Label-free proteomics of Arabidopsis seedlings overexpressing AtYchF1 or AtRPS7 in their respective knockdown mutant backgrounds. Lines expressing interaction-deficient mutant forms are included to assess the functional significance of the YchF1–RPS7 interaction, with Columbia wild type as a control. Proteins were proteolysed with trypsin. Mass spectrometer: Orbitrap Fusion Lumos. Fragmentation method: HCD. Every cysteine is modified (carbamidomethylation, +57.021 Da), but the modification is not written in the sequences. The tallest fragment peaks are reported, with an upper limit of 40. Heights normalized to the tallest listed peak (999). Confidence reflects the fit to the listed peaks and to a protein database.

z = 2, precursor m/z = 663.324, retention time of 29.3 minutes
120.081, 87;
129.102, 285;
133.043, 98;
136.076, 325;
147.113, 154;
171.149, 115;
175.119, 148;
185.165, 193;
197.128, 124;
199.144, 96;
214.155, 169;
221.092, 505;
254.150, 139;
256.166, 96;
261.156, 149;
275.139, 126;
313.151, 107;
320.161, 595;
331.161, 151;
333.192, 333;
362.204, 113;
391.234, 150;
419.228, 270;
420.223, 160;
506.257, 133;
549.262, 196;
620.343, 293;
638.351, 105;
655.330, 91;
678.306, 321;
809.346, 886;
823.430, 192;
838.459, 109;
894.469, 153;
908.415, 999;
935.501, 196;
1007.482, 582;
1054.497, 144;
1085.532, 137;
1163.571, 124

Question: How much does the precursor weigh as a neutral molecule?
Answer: In daltons, 1324.633, from (m/z − 1.00728) × 2.

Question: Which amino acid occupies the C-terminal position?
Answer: K (lysine).

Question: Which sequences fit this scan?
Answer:
- GTICAGFISSANK (confidence 0.90)

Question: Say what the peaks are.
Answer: 129.102: y(1)-H2O; 419.228: y(4); 823.430: y(8); 147.113: y(1); 894.469: y(9); 261.156: y(2); 1054.497: y(10); 254.150: b(3)-H2O; 506.257: y(5); 133.043: immonium C(cam); 120.081: immonium F

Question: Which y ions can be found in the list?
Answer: y1, y2, y4, y5, y8, y9 and y10.